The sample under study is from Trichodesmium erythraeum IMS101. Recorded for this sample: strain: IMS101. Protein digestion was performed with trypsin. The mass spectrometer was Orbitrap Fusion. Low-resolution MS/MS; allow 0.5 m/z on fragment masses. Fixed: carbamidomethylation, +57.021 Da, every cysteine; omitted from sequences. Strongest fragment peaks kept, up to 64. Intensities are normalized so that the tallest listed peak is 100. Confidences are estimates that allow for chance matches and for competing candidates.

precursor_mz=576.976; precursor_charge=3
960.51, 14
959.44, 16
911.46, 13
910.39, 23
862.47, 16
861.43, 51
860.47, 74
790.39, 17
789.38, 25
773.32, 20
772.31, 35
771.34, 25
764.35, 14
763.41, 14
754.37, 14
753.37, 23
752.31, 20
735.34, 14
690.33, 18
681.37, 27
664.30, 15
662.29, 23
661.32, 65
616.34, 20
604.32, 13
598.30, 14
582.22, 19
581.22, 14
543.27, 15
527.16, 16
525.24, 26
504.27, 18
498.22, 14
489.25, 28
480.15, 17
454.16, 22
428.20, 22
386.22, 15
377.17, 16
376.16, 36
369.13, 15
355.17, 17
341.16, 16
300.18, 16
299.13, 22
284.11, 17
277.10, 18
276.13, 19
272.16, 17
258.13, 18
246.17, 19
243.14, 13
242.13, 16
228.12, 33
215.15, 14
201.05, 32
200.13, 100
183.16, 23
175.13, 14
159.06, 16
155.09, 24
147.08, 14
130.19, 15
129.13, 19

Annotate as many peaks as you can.
147.08: y1
376.16: y3
489.25: y4
604.32: y5
661.32: y6
789.38: y7
860.47: y8
959.44: y9
480.15: y9++
228.12: b2
299.13: b3
428.20: b4
527.16: b5
598.30: b6
258.13: y2-NH3
771.34: y7-H2O
772.31: y7-NH3
581.22: b6-NH3
681.37: b7-H2O
200.13: a2
662.29: y6 13C
773.32: y7-NH3 13C
861.43: y8 13C

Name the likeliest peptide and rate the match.
NIAEVATAVAQGDLTQK
Est. probability: 99%
Could also be: n/a